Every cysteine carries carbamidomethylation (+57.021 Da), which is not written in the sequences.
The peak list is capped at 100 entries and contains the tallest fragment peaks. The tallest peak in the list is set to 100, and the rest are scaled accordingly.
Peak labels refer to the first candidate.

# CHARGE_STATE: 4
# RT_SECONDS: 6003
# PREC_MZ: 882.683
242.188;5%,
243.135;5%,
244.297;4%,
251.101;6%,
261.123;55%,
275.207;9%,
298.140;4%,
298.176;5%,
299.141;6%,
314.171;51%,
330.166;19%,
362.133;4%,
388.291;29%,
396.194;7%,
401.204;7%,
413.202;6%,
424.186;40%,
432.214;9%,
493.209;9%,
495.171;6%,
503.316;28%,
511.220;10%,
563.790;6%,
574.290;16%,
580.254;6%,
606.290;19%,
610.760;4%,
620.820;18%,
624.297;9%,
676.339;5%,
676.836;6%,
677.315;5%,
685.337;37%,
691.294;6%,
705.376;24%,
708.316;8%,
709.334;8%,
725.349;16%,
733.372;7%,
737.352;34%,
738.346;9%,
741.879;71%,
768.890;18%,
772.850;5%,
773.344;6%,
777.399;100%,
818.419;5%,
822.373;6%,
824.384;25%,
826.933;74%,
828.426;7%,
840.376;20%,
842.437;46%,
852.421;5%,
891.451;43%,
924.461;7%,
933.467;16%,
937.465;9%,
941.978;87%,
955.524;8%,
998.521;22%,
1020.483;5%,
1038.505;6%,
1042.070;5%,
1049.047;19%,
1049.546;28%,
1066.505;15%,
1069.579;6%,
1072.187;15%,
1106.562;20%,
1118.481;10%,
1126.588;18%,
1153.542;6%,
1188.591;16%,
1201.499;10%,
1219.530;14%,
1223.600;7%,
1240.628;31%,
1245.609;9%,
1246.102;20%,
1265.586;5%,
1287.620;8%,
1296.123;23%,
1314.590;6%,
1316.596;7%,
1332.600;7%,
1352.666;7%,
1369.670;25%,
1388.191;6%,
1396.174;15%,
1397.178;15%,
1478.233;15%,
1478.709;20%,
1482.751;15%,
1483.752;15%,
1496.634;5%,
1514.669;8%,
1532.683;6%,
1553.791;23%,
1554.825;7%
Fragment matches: 242.19 int LK | 243.14 int EL | 251.10 int YS | 261.12 int PY | 275.21 y2 | 314.17 b3 | 330.17 int LTD | 388.29 y3 | 401.20 int TEVA | 413.20 y7-17(2+) | 424.19 int PYY | 495.17 int TDYD | 503.32 y4 | 511.22 int PYYS | 563.79 y10(2+) | 574.29 b5 | 620.82 y11(2+) | 676.34 y12-18(2+) | 676.84 y12-18(2+) iso1 | 685.34 y12(2+) | 705.38 y6 | 725.35 int PYYSLT | 733.37 y13-17(2+) | 737.35 b6 | 741.88 y13(2+) | 768.89 y14-17(2+) | 777.40 y14(2+) | 818.42 y15-17(2+) | 824.38 b7 | 826.93 y15(2+) | 842.44 y7 | 891.45 y16(2+) | 933.47 y17-17(2+) | 937.47 b8 | 941.98 y17(2+) | 955.52 y8 | 998.52 y18(2+) | 1038.51 b9 | 1049.05 y19(2+) | 1049.55 y19(2+) iso1 | 1069.58 y9 | 1072.19 y28(3+) | 1106.56 y20(2+) | 1126.59 y10 | 1153.54 b10 | 1223.60 y11-17 | 1240.63 y11 | 1245.61 y22(2+) | 1246.10 y22(2+) iso1 | 1287.62 y23-17(2+) | 1296.12 y23(2+) | 1316.60 b11 | 1352.67 y24(2+) | 1369.67 y12 | 1396.17 y25(2+) | 1482.75 y13 | 1483.75 y13 iso1 | 1514.67 b13-18 | 1532.68 b13 | 1553.79 y14
Best match: AELPYYSLTDYDTLTEVALENGNIHSDDLKK 0.99
Modified residues: none
Theoretical neutral mass: 3526.6991 Da
Matched intensity: 80%
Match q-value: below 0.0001
Protein match: Orotate phosphoribosyltransferase (pyrE, P25972)

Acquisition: Species listed for the study: Escherichia coli and Bacillus subtilis subsp. subtilis 6051-HGW. enzyme=trypsin. Note that the data were acquired on Q Exactive Plus with HCD fragmentation.